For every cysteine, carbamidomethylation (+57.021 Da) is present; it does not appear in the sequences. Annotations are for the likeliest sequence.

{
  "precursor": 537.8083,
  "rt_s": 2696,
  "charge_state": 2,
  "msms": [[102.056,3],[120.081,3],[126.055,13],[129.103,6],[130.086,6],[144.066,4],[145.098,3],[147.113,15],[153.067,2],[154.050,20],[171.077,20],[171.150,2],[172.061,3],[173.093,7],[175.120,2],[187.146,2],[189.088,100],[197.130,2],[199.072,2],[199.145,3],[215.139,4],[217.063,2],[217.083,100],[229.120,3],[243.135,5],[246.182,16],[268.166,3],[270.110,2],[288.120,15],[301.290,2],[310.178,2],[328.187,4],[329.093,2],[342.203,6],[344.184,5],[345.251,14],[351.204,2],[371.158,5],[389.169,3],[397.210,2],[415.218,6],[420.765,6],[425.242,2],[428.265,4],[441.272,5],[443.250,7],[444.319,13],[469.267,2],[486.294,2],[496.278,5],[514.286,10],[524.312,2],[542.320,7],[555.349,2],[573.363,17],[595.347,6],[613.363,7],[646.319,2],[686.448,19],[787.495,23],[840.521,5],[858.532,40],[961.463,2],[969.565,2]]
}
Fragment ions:
147.113	y1
246.182	y2
345.251	y3
444.319	y4
573.363	y5
686.448	y6
787.495	y7
858.532	y8
217.083	b2
288.120	b3
389.169	b4
129.103	y1-H2O
130.086	y1-NH3
555.349	y5-H2O
840.521	y8-H2O
420.765	y8-H2O 2+
969.565	y9-H2O
199.072	b2-H2O
270.110	b3-H2O
371.158	b4-H2O
189.088	a2
145.098	int. AT-CO
171.150	int. VV-CO
173.093	int. AT
187.146	int. TL-CO
197.130	int. TL-H2O
199.145	int. VV
215.139	int. TL
229.120	int. EV
243.135	int. LE
310.178	int. EVV-H2O
328.187	int. EVV
342.203	int. LEV
344.184	int. TLE
415.218	int. EATL
441.272	int. LEVV
443.250	int. TLEV
102.056	Imm-E
Plausible peptides:
1) SEATLEVVVK, secure, 99%
Theoretical neutral mass: 1073.5968 Da
Precursor mass error: +4.8 ppm
Intensity explained: 78%
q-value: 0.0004
Organism: Homo sapiens
Peptide ends: one end was not made by the enzyme

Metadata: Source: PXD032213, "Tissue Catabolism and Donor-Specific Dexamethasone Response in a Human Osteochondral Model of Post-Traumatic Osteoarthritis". Sample species: Homo sapiens. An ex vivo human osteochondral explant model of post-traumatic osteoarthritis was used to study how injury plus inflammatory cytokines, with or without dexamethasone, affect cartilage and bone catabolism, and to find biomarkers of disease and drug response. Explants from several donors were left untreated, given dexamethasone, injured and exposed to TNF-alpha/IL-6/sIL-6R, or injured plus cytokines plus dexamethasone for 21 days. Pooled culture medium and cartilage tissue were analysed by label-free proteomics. Sample details: material: articular cartilage; clinical group: normal (Collins grade 0-1); treatment: no treatment; time: 21 days culture; medium: low-glucose phenol red-free DMEM. The proteins were cleaved with trypsin. Acquisition: HCD on Q Exactive HF-X.